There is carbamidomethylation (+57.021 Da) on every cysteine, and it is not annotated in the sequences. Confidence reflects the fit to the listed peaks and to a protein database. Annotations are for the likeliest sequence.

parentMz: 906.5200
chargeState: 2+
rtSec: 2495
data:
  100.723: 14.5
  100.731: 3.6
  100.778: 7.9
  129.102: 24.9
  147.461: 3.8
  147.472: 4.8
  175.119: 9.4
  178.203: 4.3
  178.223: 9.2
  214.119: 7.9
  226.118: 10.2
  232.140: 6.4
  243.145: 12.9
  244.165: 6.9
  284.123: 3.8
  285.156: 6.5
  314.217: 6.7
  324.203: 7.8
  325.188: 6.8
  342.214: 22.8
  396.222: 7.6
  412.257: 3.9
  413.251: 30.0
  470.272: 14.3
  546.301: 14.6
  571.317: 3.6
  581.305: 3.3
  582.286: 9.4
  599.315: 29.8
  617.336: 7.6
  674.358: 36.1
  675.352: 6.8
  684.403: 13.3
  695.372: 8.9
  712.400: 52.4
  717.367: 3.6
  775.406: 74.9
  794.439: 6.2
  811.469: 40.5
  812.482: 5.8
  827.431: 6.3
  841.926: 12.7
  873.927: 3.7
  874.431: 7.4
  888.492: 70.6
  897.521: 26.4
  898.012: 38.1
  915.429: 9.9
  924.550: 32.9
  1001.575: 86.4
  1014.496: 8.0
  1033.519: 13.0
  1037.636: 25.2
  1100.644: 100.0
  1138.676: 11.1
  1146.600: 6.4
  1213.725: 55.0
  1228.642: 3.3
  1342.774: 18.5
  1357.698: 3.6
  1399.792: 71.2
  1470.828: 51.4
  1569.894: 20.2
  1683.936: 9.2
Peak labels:
175.119 → y1 +R
232.140 → y2 +G
546.301 → y6
617.336 → y7 +A
674.358 → y8 +G
775.406 → y9 +T
888.492 → y10 +I
1001.575 → y11 +L
1100.644 → y12 +V
1213.725 → y13 +I
1342.774 → y14 +E
1399.792 → y15 +G
1470.828 → y16 +A
1569.894 → y17 +V
1683.936 → y18 +N
243.145 → b2 +KN
342.214 → b3 +V
413.251 → b4 +A
470.272 → b5 +G
599.315 → b6 +E
712.400 → b7 +I
811.469 → b8 +V
924.550 → b9 +L
1037.636 → b10 +I
1138.676 → b11 +T
226.118 → b2-NH3
324.203 → b3-H2O
325.188 → b3-NH3
396.222 → b4-NH3
581.305 → b6-H2O
582.286 → b6-NH3
695.372 → b7-NH3
794.439 → b8-NH3
314.217 → a3
571.317 → a6
684.403 → a7
897.521 → p-H2O++
898.012 → p-NH3++
214.119 → int(NV)
285.156 → int(NVA)
675.352 → y8 isotope
812.482 → b8 isotope
Proposed peptide: KNVAGEIVLITGAGSGLGR - secure
Monoisotopic mass: 1811.0265 Da | Precursor error: -0.6 ppm | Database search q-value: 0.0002 | Observed mass: 1811.025 Da

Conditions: Synthetic tryptic peptides representing human proteins were made in pools of about 1,000 peptides and measured by LC-MS/MS. Runs differ by peptide pool and by fragmentation method (HCD, CID, ETD, EThCD), to build a spectral library for deep-learning spectrum prediction. Experimental condition: run type: standard; material: synthetic tryptic peptide pool. Tandem mass spectra were obtained on Orbitrap Fusion ETD by means of HCD fragmentation. Source: synthetic peptides.